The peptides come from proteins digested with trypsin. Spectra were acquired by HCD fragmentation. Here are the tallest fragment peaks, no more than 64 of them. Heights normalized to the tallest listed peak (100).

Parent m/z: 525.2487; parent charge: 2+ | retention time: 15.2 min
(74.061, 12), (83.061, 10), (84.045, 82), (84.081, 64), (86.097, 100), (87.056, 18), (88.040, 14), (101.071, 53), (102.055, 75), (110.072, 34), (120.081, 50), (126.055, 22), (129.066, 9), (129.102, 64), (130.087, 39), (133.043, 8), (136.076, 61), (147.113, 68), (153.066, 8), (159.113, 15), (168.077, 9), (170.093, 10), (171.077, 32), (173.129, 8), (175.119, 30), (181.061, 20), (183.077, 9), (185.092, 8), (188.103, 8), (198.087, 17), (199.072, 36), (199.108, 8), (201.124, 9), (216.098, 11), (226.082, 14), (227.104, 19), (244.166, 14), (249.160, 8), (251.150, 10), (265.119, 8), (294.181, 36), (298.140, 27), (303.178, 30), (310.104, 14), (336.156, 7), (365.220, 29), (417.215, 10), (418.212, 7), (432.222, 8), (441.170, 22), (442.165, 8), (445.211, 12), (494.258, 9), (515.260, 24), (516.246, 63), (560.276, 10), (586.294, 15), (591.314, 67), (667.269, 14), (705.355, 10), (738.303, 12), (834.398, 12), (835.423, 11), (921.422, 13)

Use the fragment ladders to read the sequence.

Neutral mass 1048.483 Da (precursor m/z 525.2487, 2+).

y ladder (C-terminus first), start = water + proton (19.018):
y1 147.113: +128.095 = K
y2 294.181: +147.068 = F
y3 365.220: +71.039 = A
y4 494.258: +129.038 = E
y5 591.314: +97.056 = P
y6 705.355: +114.041 = N
y7 834.398: +129.043 = E
y8 921.422: +87.024 = S
Last y ion to whole peptide (MH+): 128.07 = Q

Match: QSENPEAFK, calculated mass 1048.483 Da.

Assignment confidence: very strong, 99%
Peaks accounted for: y1 at 147.113, y2 at 294.181, y3 at 365.220, y4 at 494.258, y5 at 591.314, y6 at 705.355, y7 at 834.398, y8 at 921.422, b2 at 216.098, y1-H2O at 129.102, y1-NH3 at 130.087, b2-H2O at 198.087, b2-NH3 at 199.072, b4-H2O at 441.170, b4-NH3 at 442.165, b6-H2O at 667.269, b7-H2O at 738.303, a1 at 101.071, a2 at 188.103, p-H2O++ at 516.246, PEA internal at 298.140, PEAF internal at 445.211, imm. E-H2O at 84.045, imm. K-NH3 at 84.081, imm. N at 87.056, imm. E at 102.055, imm. F at 120.081